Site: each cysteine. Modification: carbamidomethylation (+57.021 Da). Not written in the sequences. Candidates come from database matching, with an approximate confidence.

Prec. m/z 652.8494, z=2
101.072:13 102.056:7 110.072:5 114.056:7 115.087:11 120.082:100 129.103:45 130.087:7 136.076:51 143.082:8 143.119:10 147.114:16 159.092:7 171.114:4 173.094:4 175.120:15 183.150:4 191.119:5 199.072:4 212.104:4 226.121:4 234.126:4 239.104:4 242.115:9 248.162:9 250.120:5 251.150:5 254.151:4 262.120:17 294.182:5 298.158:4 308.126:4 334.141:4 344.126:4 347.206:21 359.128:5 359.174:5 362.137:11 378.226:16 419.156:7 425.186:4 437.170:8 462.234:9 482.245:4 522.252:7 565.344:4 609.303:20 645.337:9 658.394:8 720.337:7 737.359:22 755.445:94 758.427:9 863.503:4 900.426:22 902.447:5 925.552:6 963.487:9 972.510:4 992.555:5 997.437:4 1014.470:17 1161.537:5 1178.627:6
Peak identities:
* 175.120 = y(1) +R
* 347.206 = y(3) +TA
* 658.394 = y(6) +PTL
* 755.445 = y(7) +P
* 378.226 = y(7) 2+
* 925.552 = y(9) +GI
* 437.170 = b(4)
* 199.072 = b(2)-H2O
* 362.137 = b(3)-H2O
* 419.156 = b(4)-H2O
* 102.056 = a(1)
* 308.126 = SYG internal
* 136.076 = imm(Y)
Potential peptides:
#1 ESYGIPPTLTAR - almost certain
Modified residues: none; Calculated mass: 1303.6772 Da; Intensity explained: 33%; Source protein: Ribosomal protein/NADH dehydrogenase domain-containing protein (CAALFM_C701160CA, A0A1D8PQU3); Taxon: Candida albicans; Precursor neutral mass: 1303.684 Da; Stretches of unproven order: E1-Y3, P7-L9, T10-A11
Further peaks fit a co-eluting peptide: AAFNYQFDATR, 2+, precursor 652.31. Ions: b(2) 143.082, y(4) 462.234, y(5) 609.303, y(6) 737.359, y(7) 900.426, y(8) 1014.470, y(9) 1161.537

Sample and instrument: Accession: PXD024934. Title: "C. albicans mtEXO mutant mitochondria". The biological source of the sample is Candida albicans. Sample conditions: material: isolated mitochondria; extract: FASP trypsin digest. Digestion was done with trypsin. Precursors were fragmented using HCD; instrument: LTQ Orbitrap Elite.